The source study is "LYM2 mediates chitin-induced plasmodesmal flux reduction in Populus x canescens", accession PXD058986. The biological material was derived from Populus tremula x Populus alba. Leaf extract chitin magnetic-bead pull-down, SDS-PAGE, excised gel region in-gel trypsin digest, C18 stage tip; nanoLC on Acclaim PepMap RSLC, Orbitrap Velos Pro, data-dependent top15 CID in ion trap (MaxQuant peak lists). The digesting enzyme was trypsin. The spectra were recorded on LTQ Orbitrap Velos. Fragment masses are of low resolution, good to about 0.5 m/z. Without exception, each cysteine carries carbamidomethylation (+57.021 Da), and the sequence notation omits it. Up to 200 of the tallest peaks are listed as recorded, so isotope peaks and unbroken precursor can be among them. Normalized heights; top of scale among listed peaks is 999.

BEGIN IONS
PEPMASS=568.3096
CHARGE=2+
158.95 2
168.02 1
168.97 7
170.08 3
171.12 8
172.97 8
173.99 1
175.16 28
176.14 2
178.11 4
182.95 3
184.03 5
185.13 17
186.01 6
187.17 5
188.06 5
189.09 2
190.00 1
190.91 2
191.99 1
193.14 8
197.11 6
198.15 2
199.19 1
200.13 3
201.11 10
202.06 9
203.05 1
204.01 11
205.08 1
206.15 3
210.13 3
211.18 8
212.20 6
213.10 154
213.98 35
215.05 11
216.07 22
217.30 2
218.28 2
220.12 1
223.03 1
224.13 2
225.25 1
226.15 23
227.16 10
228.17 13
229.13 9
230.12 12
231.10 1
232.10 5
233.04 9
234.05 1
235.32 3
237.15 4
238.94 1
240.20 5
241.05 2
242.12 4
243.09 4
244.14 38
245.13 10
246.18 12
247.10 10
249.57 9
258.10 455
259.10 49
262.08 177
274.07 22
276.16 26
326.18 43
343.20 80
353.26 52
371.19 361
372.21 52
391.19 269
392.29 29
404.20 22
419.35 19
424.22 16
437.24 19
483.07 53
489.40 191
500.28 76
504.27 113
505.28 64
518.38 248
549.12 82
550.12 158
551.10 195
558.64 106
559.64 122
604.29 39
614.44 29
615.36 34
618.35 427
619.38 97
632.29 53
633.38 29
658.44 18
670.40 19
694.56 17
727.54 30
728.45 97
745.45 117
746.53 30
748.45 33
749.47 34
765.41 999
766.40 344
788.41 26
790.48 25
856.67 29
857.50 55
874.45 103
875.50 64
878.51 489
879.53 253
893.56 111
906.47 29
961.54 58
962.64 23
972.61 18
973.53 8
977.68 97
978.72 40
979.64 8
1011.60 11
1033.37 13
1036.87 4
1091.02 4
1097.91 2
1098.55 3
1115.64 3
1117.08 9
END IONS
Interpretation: SAVLFNLESR
Certainty: confident, 99%
PTMs: none
Error: +1.2 ppm
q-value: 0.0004
Order taken from the database: S1-A2
Fragment ions:
y1+ 175.16
y2+ 262.08
y3+ 391.19
y4+ 504.27
y5+ 618.35
y6+ 765.41
y7+ 878.51
y8+ 977.68
y8++ 489.40
b3+ 258.10
b4+ 371.19
b5+ 518.38
b6+ 632.29
b7+ 745.45
b8+ 874.45
b9+ 961.54
y2-H2O+ 244.14
y6-NH3+ 748.45
b4-H2O+ 353.26
b5-H2O+ 500.28
b6-H2O+ 614.44
b6-NH3+ 615.36
b7-H2O+ 727.54
b7-NH3+ 728.45
b8-NH3+ 857.50
a4+ 343.20
precursor-H2O++ 559.64
b4+ iso1 372.21
y3+ iso1 392.29
y5+ iso1 619.38
b6+ iso1 633.38
b7+ iso1 746.53
y6+ iso1 766.40
b8+ iso1 875.50
y7+ iso1 879.53
b9+ iso1 962.64
y8+ iso1 978.72